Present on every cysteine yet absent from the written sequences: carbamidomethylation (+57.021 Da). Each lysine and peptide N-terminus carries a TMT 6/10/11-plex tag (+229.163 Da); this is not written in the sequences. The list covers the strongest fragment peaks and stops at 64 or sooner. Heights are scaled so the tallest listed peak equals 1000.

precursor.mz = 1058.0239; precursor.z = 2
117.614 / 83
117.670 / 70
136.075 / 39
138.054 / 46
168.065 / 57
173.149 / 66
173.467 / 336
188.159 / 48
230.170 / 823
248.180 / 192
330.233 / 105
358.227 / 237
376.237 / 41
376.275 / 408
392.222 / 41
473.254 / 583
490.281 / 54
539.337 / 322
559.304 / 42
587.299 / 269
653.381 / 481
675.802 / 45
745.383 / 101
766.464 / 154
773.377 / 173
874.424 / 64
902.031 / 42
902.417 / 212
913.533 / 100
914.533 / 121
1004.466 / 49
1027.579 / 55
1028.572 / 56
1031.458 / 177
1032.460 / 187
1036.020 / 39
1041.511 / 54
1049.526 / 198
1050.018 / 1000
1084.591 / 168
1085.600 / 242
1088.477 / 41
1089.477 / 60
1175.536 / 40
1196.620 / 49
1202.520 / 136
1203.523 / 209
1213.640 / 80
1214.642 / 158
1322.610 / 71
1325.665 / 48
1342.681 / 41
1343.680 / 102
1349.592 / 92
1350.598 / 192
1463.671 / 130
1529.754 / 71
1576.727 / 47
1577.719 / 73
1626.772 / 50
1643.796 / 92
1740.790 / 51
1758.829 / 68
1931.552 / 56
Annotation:
376.275 y(1) +K
539.337 y(2) +Y
653.381 y(3) +N
766.464 y(4) +I
913.533 y(5) +F
1027.579 y(6) +N
1084.591 y(7) +G
1213.640 y(8) +E
1342.681 y(9) +E
358.227 b(1) +Q
473.254 b(2) +N(deam)
587.299 b(3) +N
773.377 b(4) +W
902.417 b(5) +E
1031.458 b(6) +E
1088.477 b(7) +G
1202.520 b(8) +N
1349.592 b(9) +F
1576.727 b(11) +IN
1196.620 y(8)-NH3
1325.665 y(9)-NH3
1740.790 y(12)-NH3
330.233 a(1)
559.304 a(3)
745.383 a(4)
874.424 a(5)
136.075 imm(Y)
230.170 cleaved tag
1032.460 b(6) M+1
1577.719 b(11) M+1
Proposed peptides:
1. QN(deam)NWEEGNFINYK 98%
Theoretical neutral mass: 2114.0475 Da | Intensity explained: 56% | Taxon: Chaetomium thermophilum | Neutral mass: 2114.033 Da | Order taken from the database: none

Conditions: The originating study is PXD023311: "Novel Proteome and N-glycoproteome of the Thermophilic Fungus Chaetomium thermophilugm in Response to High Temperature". The analysed material came from Thermochaetoides thermophila. The sample: strain: CGMCC 3.17990; material: mycelium; medium: CCM medium; time: 3 days growth; temperature: 30, 50 and 55 °C mixed in one TMT set; fraction: 12. Proteolysis: trypsin. Instrument used: Q Exactive Plus. Fragmentation used: HCD.